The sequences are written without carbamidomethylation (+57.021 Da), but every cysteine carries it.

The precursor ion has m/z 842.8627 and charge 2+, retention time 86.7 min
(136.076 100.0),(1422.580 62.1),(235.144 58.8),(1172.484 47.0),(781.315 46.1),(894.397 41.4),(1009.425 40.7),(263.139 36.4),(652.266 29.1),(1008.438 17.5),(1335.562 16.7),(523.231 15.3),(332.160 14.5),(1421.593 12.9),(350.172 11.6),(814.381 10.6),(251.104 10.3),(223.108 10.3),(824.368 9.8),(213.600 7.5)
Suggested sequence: VYSYYN[Deamidated]LEESCTR
Estimated confidence: 0.98
Calculated monoisotopic mass: 1683.7087 Da
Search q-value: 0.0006
Neutral mass: 1683.711 Da
Order not shown by the fragments: V1-Y2, S10-R13
What each peak is:
(136.076 100.0) imm Y,(1422.580 62.1) y11,(235.144 58.8) a2,(1172.484 47.0) y9,(781.315 46.1) y6,(894.397 41.4) y7,(1009.425 40.7) y8,(263.139 36.4) b2,(652.266 29.1) y5,(1008.438 17.5) ?,(1335.562 16.7) y10,(523.231 15.3) y4,(332.160 14.5) b3-18,(1421.593 12.9) ?,(350.172 11.6) b3,(814.381 10.6) ?,(251.104 10.3) int YS,(223.108 10.3) int YS-28,(824.368 9.8) ?,(213.600 7.5) ?

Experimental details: The sample was digested using trypsin. Spectra from Q Exactive Plus.